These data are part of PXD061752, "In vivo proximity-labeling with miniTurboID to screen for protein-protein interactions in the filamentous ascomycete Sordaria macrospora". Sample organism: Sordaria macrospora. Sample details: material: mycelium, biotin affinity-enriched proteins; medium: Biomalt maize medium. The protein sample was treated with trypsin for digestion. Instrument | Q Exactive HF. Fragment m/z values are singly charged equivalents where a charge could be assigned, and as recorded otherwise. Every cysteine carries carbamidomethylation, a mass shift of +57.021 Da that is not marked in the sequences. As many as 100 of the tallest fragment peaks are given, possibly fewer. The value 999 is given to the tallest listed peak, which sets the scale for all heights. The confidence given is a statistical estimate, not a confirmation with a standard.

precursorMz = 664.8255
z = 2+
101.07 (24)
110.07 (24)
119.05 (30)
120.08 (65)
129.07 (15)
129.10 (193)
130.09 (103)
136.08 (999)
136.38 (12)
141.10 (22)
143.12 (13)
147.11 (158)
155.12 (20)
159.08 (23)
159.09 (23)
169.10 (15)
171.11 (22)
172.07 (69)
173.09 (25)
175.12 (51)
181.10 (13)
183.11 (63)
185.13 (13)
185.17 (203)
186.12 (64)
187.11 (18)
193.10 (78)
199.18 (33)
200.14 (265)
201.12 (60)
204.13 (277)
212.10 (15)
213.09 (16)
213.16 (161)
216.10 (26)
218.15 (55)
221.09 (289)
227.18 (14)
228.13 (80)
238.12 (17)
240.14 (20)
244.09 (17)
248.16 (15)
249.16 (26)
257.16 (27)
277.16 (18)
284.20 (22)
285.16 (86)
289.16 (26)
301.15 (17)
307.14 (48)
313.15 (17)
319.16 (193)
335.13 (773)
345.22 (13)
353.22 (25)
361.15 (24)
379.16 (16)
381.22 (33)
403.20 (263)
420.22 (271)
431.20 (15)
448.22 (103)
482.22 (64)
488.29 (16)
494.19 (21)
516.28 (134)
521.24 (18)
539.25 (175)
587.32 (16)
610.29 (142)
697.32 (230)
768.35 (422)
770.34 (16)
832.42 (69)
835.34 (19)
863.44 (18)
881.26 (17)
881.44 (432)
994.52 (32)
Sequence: YGNILASAGYDGK
ID confidence: 99%
Elemental formula: C59H89N15O20 | Calculated monoisotopic mass: 1327.6408 Da | Share of listed intensity explained: 76% | Bonds covered: 11 of 12 | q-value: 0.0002 | Protein's organism: Sordaria macrospora | Neutral mass: 1327.636 Da | Order not shown by the fragments: Y1-G2
Peak identities:
- imm Y, 136.08
- b_3, 335.13
- y_9, 881.44
- y_8, 768.35
- b_2, 221.09
- y_2, 204.13
- a_4, 420.22
- int NI-CO, 200.14
- y_7, 697.32
- y_1-H2O, 129.10
- y_3, 319.16
- y_5, 539.25
- y_1, 147.11
- y_6, 610.29
- b_4, 448.22
- y_1-NH3, 130.09
- int GNI, 285.16
- int NI, 228.13
- a_2, 193.10
- int GN, 172.07
- y_2-H2O, 186.12
- y_4, 482.22
- a_3, 307.14
- int IL-CO, 199.18
- y_10, 994.52
- int SAG, 216.10
- int AG-CO, 101.07
- int AS, 159.08
- y_2-NH3, 187.11
- y_3-H2O, 301.15
- int SAGY, 379.16
- int AG, 129.07
- b_4-NH3, 431.20
- int IL, 227.18
- int LA, 185.13